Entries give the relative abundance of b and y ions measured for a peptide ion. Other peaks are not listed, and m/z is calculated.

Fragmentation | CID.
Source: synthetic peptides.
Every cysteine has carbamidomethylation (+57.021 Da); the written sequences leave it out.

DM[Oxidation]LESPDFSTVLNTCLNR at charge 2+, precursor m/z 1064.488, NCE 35
376.154,8 <b3>
402.246,4 <y3>
505.196,14 <b4>
545.787,1 <y9^2+>
562.277,18 <y4>
592.228,20 <b5>
663.324,26 <y5>
689.281,1 <b6>
768.877,5 <y13^2+>
777.367,62 <y6>
804.308,5 <b7>
812.393,8 <y14^2+>
876.915,2 <y15^2+>
890.451,100 <y7>
933.457,18 <y16^2+>
951.376,19 <b8>
989.520,20 <y8>
1006.974,5 <y17^2+>
1038.408,16 <b9>
1090.567,23 <y9>
1139.456,7 <b10>
1177.599,32 <y10>
1238.525,37 <b11>
1324.668,15 <y11>
1351.609,24 <b12>
1439.695,3 <y12>
1465.651,13 <b13>
1536.748,64 <y13>
1566.699,7 <b14>
1623.780,42 <y14>
1726.730,2 <b15>
1752.822,5 <y15>
1839.814,3 <b16>
1865.906,2 <y16>
1953.857,4 <b17>

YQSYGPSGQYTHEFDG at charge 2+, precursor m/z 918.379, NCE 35
292.129,14 <b2>
379.161,8 <b3>
467.177,2 <y4>
542.225,4 <b4>
599.246,8 <b5>
604.236,10 <y5>
619.260,8 <y11^2+>
647.770,12 <y12^2+>
705.284,15 <y6>
729.302,6 <y13^2+>
749.815,7 <b13^2+>
772.818,40 <y14^2+>
783.331,4 <b7>
823.350,33 <b14^2+>
836.847,9 <y15^2+>
840.352,5 <b8>
868.347,22 <y7>
880.863,100 <b15^2+>
968.411,7 <b9>
996.406,4 <y8>
1053.427,24 <y9>
1131.474,8 <b10>
1140.459,3 <y10>
1232.522,3 <b11>
1237.512,51 <y11>
1294.533,89 <y12>
1369.581,5 <b12>
1457.597,22 <y13>
1498.623,7 <b13>
1544.629,53 <y14>

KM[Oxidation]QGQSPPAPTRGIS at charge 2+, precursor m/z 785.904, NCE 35
584.309,4 <y12^2+>
589.276,8 <b5>
630.357,42 <y6>
648.339,8 <y13^2+>
676.308,29 <b6>
701.394,42 <y7>
721.856,25 <y14^2+>
733.383,100 <b14^2+>
773.361,8 <b7>
798.447,8 <y8>
895.500,62 <y9>
941.451,12 <b9>
982.532,21 <y10>
1167.612,8 <y12>
1295.652,8 <b12>

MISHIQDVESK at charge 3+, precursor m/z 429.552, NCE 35
234.145,8 <y2>
245.132,7 <b2>
355.686,2 <b6^2+>
409.716,3 <y7^2+>
413.200,27 <b7^2+>
462.256,3 <y4>
462.734,1 <b8^2+>
469.223,1 <b4>
478.246,2 <y8^2+>
521.762,100 <y9^2+>
527.255,3 <b9^2+>
577.283,3 <y5>
578.304,78 <y10^2+>
705.341,1 <y6>
818.425,1 <y7>

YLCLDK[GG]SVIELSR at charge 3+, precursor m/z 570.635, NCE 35
175.119,1 <y1>
262.151,6 <y2>
277.155,14 <b2>
309.184,14 <y5^2+>
358.719,4 <y6^2+>
375.235,20 <y3>
437.185,11 <b3>
454.221,2 <b6^2+>
497.737,3 <b7^2+>
504.278,48 <y4>
523.304,10 <y8^2+>
547.271,38 <b8^2+>
550.269,10 <b4>
580.817,6 <y9^2+>
603.813,6 <b9^2+>
617.362,100 <y5>
637.359,14 <y10^2+>
665.296,10 <b5>
668.334,8 <b10^2+>
716.430,9 <y6>
717.375,60 <y11^2+>
724.876,4 <b11^2+>
768.392,3 <b12^2+>
773.917,4 <y12^2+>
803.462,6 <y7>
907.434,3 <b6>
994.466,4 <b7>
1093.535,8 <b8>
1206.619,1 <b9>

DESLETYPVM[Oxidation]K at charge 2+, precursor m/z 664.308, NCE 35
245.077,8 <b2>
294.148,3 <y2>
332.109,7 <b3>
442.215,1 <y7^2+>
445.193,5 <b4>
490.269,100 <y4>
498.757,2 <y8^2+>
542.273,11 <y9^2+>
574.235,16 <b5>
606.794,2 <y10^2+>
653.333,28 <y5>
675.283,7 <b6>
754.380,47 <y6>
838.346,32 <b7>
883.423,47 <y7>
996.507,10 <y8>
1034.468,2 <b9>
1083.539,15 <y9>
1181.503,5 <b10>

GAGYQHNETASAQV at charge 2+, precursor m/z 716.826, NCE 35
246.145,6 <y2>
317.182,4 <y3>
404.214,6 <y4>
429.180,1 <b8^2+>
475.251,4 <y5>
542.755,2 <y10^2+>
558.739,4 <b11^2+>
576.299,15 <y6>
594.257,14 <b12^2+>
614.268,4 <b6>
624.286,3 <y11^2+>
652.797,10 <y12^2+>
658.287,100 <b13^2+>
688.315,1 <y13^2+>
705.341,2 <y7>
819.384,1 <y8>
857.354,6 <b8>
956.443,1 <y9>
958.401,11 <b9>
1029.438,33 <b10>
1116.470,14 <b11>
1187.508,31 <b12>
1315.566,2 <b13>